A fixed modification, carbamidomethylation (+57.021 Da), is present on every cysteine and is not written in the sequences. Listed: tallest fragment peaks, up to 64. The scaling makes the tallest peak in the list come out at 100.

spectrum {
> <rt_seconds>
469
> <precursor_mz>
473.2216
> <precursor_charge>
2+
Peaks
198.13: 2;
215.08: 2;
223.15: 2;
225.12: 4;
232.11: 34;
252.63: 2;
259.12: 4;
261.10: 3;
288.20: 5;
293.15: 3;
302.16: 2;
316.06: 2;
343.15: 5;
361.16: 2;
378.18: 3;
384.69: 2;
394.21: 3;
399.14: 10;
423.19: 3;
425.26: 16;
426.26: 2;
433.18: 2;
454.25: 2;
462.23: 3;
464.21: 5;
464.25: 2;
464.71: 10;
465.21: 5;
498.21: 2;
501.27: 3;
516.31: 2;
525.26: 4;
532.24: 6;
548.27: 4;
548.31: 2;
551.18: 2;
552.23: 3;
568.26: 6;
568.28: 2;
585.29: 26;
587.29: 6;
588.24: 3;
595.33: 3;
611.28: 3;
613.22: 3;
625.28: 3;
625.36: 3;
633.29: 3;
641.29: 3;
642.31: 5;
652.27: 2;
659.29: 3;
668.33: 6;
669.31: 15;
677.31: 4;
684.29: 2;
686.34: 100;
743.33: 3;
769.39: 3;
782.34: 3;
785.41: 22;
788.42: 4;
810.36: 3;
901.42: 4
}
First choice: CVTCHLR [99%]
Elemental formula: C37H64N14O11S2; Share of listed intensity explained: 65%; Source protein: Prolyl endopeptidase FAP (FAP, Q12884); Residues: 438-444
Marked peaks: 232.11: a2; 288.20: y2; 293.15: y4++; 343.15: b3-H2O; 361.16: b3; 384.69: y6-NH3++; 399.14: internal TCH; 425.26: y3; 464.21: prec-H2O++; 464.71: prec-NH3++; 568.26: y4-NH3; 585.29: y4; 668.33: y5-H2O; 669.31: y5-NH3; 686.34: y5; 785.41: y6

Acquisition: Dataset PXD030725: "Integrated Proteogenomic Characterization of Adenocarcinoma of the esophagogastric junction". The sample originates from Homo sapiens. Recorded for this sample: material: esophagogastric junction tissue. Peptides were produced with trypsin as the protease. Acquisition was done on autoflex.